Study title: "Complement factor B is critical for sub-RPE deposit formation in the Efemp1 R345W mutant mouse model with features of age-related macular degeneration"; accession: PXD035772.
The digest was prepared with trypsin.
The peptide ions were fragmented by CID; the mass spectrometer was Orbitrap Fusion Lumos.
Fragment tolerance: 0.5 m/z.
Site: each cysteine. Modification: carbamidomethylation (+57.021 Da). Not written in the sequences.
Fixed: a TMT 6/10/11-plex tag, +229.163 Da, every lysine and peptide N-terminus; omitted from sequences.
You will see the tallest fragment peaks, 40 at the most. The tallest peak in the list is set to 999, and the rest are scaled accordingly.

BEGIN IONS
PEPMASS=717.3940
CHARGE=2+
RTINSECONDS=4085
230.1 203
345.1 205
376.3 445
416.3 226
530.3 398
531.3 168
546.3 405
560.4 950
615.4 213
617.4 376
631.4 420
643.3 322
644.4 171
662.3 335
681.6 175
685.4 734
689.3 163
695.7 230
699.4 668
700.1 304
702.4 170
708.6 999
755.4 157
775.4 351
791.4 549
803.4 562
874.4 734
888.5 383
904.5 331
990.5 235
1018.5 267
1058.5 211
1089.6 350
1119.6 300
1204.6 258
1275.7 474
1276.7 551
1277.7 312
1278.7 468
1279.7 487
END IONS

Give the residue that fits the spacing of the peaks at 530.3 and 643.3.
The gap comes to 113.0. The residue that fits is leucine or isoleucine (L/I), residue mass 113.1.

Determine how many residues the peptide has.
Its length is 9 residues.

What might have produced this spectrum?
1. DANLCAPSK (confidence 99%)

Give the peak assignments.
parent-H2O²⁺ = 708.6 | y3 = 560.4 | b6 = 874.4 | b5 = 803.4 | y5 = 791.4 | y1 = 376.3 | y4 = 631.4 | b3 = 530.3 | y8 = 1089.6 | y6 = 904.5 | b4 = 643.3 | y7 = 1018.5 | b2 = 416.3 | a4 = 615.4 | b8 = 1058.5 | b1 = 345.1 | b4 isotope = 644.4 | b3 isotope = 531.3

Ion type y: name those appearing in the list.
y1, y3, y4, y5, y6, y7 and y8.